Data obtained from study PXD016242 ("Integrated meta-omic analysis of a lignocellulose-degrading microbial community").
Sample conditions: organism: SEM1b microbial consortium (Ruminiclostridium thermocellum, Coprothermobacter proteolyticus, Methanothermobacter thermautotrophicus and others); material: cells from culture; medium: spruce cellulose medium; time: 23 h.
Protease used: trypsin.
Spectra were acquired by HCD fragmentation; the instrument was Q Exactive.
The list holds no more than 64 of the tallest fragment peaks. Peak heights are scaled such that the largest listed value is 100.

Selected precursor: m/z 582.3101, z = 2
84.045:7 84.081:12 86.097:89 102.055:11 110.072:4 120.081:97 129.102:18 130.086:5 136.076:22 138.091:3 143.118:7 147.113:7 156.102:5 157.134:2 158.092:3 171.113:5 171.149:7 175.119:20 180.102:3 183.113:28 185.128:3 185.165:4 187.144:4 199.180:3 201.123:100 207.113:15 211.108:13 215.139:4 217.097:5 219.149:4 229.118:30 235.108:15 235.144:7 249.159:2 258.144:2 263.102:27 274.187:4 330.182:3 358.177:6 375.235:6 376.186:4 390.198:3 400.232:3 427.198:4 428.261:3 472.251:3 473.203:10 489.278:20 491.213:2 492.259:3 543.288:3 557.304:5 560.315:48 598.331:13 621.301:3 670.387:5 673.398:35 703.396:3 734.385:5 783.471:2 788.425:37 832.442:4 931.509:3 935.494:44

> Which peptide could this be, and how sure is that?
EVFDLANTVR (high)

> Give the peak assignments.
{"y1": 175.12, "y2": 274.19, "y3": 375.24, "y4": 489.28, "y5": 560.32, "y6": 673.40, "y7": 788.43, "y8": 935.49, "b2": 229.12, "b3": 376.19, "b4": 491.21, "y1-NH3": 158.09, "y4-NH3": 472.25, "y5-NH3": 543.29, "b2-H2O": 211.11, "b3-H2O": 358.18, "b4-H2O": 473.20, "a1": 102.06, "a2": 201.12, "internal LA-CO": 157.13, "internal LA": 185.13, "internal FD-CO": 235.11, "internal FD": 263.10, "E-H2O immonium": 84.05, "L/I immonium": 86.10, "F immonium": 120.08}

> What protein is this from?
Copper amine oxidase-like domain-containing protein (Cthe_0779, A3DDI5, Acetivibrio thermocellus), residues 322 to 331.